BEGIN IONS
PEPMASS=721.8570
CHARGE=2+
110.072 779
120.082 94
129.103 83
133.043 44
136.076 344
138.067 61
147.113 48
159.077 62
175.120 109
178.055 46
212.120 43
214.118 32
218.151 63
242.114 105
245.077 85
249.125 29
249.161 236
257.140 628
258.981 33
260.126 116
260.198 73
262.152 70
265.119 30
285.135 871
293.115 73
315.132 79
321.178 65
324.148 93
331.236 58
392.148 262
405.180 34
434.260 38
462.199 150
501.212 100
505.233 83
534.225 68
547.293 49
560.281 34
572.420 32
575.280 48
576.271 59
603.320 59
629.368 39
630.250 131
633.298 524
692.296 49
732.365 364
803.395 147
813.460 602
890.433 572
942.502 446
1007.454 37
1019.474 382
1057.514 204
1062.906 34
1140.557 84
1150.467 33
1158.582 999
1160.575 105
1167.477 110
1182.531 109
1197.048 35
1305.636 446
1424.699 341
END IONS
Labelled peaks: y1 175.12; y5 603.32; y7 813.46; y8 942.50; y9 1057.51; y10 1158.58; y11 1305.64; b2 285.14; b4 501.21; b5 630.25; y10-H2O 1140.56; a2 257.14; internal-DE 245.08; internal-FT 249.13; imm(H) 110.07; imm(F) 120.08
ID: HFTDEPITQAQR
P(correct): 0.99
Also possible: none
Modified residues: none
Explained intensity: 50%
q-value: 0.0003
Stretches of unproven order: P6-I7, T8-Q11

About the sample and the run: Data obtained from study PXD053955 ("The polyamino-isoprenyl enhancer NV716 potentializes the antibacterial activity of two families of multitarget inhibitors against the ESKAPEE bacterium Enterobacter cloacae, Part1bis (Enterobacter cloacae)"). Species sampled: Enterobacter cloacae. The sample: strain: ATCC 23355; material: cell lysate; extract: streptavidin enrichment of click-labelled proteins. The peptides come from proteins digested with trypsin. Data acquired on Q Exactive Plus. Multiply charged fragments may be listed at their singly charged m/z, since the data were charge-deconvoluted.